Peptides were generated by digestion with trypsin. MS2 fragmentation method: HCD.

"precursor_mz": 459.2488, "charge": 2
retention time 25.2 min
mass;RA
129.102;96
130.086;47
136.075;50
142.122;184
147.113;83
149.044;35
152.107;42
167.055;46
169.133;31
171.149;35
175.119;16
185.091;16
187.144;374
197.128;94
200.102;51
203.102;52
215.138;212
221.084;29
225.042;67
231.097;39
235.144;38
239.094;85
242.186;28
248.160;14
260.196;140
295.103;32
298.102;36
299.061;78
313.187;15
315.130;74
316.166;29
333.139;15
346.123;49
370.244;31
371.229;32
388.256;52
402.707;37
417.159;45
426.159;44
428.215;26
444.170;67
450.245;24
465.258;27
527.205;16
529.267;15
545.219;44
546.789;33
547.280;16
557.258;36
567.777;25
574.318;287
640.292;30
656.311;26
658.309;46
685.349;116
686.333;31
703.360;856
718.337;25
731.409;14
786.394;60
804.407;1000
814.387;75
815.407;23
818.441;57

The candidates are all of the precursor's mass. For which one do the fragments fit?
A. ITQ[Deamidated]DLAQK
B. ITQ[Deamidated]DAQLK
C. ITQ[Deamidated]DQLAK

Pick B, ITQ[Deamidated]DAQLK.

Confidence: high, 99%
Peak annotations:
| m/z | ion |
|---|---|
| 804.407 | y7 |
| 703.360 | y6 |
| 187.144 | a2 |
| 574.318 | y5 |
| 215.138 | b2 |
| 260.196 | y2 |
| 685.349 | y6-H2O |
| 129.102 | y1-H2O |
| 197.128 | b2-H2O |
| 147.113 | y1 |
| 315.130 | int. DAQ |
| 444.170 | int. Q[Deamidated]DAQ |
| 786.394 | y7-H2O |
| 388.256 | y3 |
| 203.102 | int. TQ[Deamidated]-CO |
| 200.102 | int. AQ |
| 346.123 | int. TQ[Deamidated]D |
| 130.086 | y1-NH3 |
| 417.159 | int. TQ[Deamidated]DA |
| 231.097 | int. TQ[Deamidated] |
| 402.707 | y7²⁺ |
| 371.229 | y3-NH3 |
| 370.244 | y3-H2O |
| 686.333 | y6-NH3 |
| 640.292 | b6-H2O |
| 242.186 | y2-H2O |
| 428.215 | int. DAQL |
| 450.245 | prec-H2O²⁺ |
| 313.187 | int. AQL |